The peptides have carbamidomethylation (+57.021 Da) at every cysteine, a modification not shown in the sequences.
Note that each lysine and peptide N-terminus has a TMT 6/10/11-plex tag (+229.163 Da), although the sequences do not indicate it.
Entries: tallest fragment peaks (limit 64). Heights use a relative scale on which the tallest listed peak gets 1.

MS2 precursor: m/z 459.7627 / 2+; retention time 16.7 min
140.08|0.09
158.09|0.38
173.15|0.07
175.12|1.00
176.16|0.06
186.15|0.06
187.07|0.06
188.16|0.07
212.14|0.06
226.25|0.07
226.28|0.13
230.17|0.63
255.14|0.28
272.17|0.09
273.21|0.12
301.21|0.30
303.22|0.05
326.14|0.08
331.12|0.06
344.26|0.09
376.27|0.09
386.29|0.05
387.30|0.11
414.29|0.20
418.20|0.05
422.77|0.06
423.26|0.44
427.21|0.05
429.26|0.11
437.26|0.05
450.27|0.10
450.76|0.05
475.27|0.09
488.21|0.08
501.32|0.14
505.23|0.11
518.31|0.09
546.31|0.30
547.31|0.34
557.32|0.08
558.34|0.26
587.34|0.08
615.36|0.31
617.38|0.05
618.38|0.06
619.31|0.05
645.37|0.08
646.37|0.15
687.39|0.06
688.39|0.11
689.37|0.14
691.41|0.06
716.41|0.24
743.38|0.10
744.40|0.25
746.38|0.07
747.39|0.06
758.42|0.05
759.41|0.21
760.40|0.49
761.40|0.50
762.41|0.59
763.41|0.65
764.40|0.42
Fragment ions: y1 +R = 175.12, y4 +GGE = 418.20, y5 +S = 505.23, b1 +A = 301.21, b2 +L = 414.29, b3 +S = 501.32, b4 +G = 558.34, b5 +G = 615.36, b6 +E = 744.40, y1-NH3 = 158.09, y5-NH3 = 488.21, a1 = 273.21, a2 = 386.29, a6 = 716.41, prec-H2O²⁺ = 450.76, int SGGE = 331.12, whole tag = 230.17
Sequences that fit: {"ALSGGER": "98%"}
Monoisotopic mass: 917.5133 Da
Intensity explained: 37%
Cleavages seen: 6 of 6
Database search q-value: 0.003
Protein: Structural maintenance of chromosomes protein 6 (SMC6, Q96SB8)
Taxon: Homo sapiens
Precursor neutral mass: 917.511 Da
Order not shown by the fragments: none

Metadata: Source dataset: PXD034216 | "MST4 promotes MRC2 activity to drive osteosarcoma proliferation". Organism(s): Homo sapiens. Experimental condition: strain: SaOS-2; material: osteosarcoma cells; tmt mix: MST4 overexpression and empty vector control, three replicates each. Protease: trypsin. Data were collected with HCD fragmentation on Orbitrap Fusion.